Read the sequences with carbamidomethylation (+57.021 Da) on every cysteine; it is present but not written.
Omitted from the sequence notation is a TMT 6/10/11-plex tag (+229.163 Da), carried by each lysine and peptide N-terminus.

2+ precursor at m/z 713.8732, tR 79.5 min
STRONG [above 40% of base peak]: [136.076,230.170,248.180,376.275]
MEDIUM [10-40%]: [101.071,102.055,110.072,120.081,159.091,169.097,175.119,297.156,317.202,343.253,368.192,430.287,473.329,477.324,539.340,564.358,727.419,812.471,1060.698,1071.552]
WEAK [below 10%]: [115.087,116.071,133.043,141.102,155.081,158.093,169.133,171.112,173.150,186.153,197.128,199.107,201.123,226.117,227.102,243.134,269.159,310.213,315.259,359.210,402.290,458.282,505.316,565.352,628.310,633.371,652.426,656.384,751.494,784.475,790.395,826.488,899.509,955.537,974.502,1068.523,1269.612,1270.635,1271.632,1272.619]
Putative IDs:
1. EMATQLAFMR - 90%
Monoisotopic mass: 1425.7311 Da
Precursor mass error: +0.5 ppm
Share of listed intensity explained: 25%
Organism: Canis lupus
Neutral mass: 1425.732 Da
Stretches of unproven order: M2-Q5, L6-A7, F8-M9
Peak assignments:
ion	m/z
immonium Q	101.07
immonium E	102.06
immonium F	120.08
y1-NH3	158.09
y1	175.12
whole tag	230.17
b1	359.21
b5	790.40
b7	974.50
y9	1068.52

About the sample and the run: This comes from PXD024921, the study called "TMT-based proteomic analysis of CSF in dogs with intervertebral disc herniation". Sample species: Canis lupus familiaris. Enzyme used for proteolysis: trypsin. Analysis was carried out on Q Exactive Plus.